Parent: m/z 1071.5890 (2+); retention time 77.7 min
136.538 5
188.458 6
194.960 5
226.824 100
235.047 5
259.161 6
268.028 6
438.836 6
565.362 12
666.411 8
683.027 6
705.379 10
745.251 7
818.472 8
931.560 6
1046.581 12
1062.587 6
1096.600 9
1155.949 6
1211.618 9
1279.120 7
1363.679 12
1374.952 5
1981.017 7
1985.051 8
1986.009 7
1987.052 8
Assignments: {"y_3": 565.362, "y_4": 666.411, "y_8": 1096.600, "y_9": 1211.618, "b_4": 705.379, "b_5": 818.472, "b_6": 931.560, "b_7": 1046.581, "b_10": 1363.679, "p-H2O²⁺": 1062.587}
Suggested sequence: (+304.21)-GQQSIIDAMDITGGK(+304.21)
Posterior probability: 0.99
Modifications: a TMTpro tag on the N-terminus and a TMTpro tag on K15; Monoisotopic mass: 2141.1647 Da; Mass error: -0.6 ppm; Bonds covered: 7 of 14; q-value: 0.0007; Observed mass: 2141.163 Da; Order taken from the database: G1-S4, A8-D10, G13-K15

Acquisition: Proteins were proteolysed with trypsin. The data come from Orbitrap Fusion Lumos.